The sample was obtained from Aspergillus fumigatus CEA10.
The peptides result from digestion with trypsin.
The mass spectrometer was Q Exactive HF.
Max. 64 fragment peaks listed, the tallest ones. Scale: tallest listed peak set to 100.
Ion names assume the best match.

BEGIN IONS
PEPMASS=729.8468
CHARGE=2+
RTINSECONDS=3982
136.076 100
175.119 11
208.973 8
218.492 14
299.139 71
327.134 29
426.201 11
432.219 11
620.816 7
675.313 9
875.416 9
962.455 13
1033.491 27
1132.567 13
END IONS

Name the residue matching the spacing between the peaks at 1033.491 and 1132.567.
Subtraction gives 99.076, which matches the residue mass of valine (V) (99.068).

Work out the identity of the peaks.
175.119: y1 | 432.219: y3 | 675.313: y5 | 875.416: y7 | 962.455: y8 | 1033.491: y9 | 1132.567: y10 | 327.134: b2 | 426.201: b3 | 299.139: a2 | 136.076: Y immonium

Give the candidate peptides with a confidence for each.
YYVASTVQDEQR
Est. probability: 0.99